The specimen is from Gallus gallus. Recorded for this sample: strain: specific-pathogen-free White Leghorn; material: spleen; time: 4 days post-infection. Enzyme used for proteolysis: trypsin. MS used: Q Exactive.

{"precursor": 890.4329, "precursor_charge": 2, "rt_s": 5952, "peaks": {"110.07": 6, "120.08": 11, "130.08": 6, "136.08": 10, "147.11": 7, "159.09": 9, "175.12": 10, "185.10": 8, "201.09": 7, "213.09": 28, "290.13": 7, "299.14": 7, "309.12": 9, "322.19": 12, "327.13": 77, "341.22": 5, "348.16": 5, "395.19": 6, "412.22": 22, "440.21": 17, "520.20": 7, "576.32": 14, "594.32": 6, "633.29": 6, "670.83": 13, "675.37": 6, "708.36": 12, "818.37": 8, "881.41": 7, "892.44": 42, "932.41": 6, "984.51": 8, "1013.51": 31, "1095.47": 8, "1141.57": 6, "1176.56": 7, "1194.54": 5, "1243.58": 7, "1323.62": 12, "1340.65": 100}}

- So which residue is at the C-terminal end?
  Lysine, written K.

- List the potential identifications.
  - DPNIPGSDYINANYVK (secure)

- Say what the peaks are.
  1340.65 [y12]; 327.13 [b3]; 213.09 [b2]; 412.22 [a4]; 440.21 [b4]; 670.83 [y12^2]; 1323.62 [y12-NH3]; 708.36 [y6]; 136.08 [Y immonium]; 309.12 [b3-H2O]; 984.51 [y8]; 520.20 [int PGSDY]; 147.11 [y1]; 1243.58 [y11]; 299.14 [a3]; 594.32 [y5]; 633.29 [int PGSDYI]

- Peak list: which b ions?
  b2, b3 and b4.

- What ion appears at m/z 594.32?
  mz=594.32; ion=y5; description=the last 5 residues (ANYVK), charge 1+